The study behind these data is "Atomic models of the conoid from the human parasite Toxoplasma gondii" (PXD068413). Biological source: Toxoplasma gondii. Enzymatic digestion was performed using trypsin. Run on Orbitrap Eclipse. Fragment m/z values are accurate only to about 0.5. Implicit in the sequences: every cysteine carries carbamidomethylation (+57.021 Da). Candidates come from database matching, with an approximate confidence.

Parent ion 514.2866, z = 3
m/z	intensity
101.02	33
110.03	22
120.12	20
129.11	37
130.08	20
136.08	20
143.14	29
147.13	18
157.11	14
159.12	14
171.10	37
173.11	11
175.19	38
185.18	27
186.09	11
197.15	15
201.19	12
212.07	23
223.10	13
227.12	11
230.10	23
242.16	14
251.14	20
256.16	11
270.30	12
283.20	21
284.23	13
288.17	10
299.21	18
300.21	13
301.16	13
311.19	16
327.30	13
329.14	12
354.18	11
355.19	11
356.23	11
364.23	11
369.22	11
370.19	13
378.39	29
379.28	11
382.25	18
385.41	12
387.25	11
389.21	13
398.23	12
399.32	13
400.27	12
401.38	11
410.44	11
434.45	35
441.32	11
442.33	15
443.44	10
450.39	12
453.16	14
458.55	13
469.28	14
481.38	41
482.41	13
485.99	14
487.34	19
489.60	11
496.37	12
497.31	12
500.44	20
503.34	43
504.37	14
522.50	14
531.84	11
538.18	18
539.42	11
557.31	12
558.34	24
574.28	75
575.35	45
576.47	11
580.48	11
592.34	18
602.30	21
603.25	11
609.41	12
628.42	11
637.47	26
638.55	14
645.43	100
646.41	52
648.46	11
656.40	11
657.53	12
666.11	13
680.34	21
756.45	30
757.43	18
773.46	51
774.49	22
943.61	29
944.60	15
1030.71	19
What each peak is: 101.02 = a2, 129.11 = b2, 175.19 = y1, 230.10 = b3, 311.19 = b4-H2O, 329.14 = b4, 382.25 = b5-H2O, 389.21 = y3, 481.38 = b6-H2O, 482.41 = b6-H2O M+1, 503.34 = y4, 504.37 = y4 M+1, 557.31 = y5-NH3, 574.28 = y5, 637.47 = b8-H2O, 638.55 = b8-H2O M+1, 645.43 = y6, 646.41 = y6 M+1, 656.40 = y13(2+), 756.45 = y7-NH3, 757.43 = y7-NH3 M+1, 773.46 = y7, 774.49 = y7 M+1, 943.61 = y9, 944.60 = y9 M+1
Top hit: AGTVAVVGLQAANVDR
Probability: 0.99
PTMs: none
Elemental formula: C65H113N21O22
Calculated mass: 1539.8369 Da
Precursor mass error: +0.7 ppm
Cleavages seen: 10 of 15
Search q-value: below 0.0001